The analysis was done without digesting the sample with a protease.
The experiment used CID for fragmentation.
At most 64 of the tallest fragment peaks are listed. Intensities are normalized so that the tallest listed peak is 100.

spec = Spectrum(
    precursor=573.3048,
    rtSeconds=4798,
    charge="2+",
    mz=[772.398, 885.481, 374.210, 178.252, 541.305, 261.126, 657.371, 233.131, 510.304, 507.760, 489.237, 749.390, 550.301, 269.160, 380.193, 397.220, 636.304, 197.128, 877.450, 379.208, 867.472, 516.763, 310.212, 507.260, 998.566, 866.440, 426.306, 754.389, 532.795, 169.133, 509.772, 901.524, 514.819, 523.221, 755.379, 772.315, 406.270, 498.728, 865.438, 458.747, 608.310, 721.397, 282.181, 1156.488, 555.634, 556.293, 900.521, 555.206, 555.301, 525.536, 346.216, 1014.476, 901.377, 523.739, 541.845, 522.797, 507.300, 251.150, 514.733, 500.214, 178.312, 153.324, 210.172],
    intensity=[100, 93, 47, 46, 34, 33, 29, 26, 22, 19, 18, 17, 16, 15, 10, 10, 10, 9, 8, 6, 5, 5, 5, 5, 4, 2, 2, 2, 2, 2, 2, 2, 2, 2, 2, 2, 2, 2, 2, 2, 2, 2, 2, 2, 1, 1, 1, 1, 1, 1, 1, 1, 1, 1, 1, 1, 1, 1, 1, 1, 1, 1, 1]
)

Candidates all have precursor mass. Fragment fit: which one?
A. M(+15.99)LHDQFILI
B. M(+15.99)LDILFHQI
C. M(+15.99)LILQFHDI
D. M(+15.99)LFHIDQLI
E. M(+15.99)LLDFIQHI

E, M(+15.99)LLDFIQHI. Matched b and y ions: 4 for A, 8 for B, 6 for C, 4 for D and 14 for E.

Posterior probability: 99%
Fragment assignments:
269.160: y2
397.220: y3
510.304: y4
657.371: y5
772.398: y6
885.481: y7
998.566: y8
261.126: b2
374.210: b3
489.237: b4
636.304: b5
749.390: b6
877.450: b7
507.760: b8(2+)
251.150: y2-18
379.208: y3-18
380.193: y3-17
754.389: y6-18
755.379: y6-17
867.472: y7-18
197.128: b2-64
310.212: b3-64
233.131: a2
346.216: a3
608.310: a5
721.397: a6
541.305: precursor-64(2+)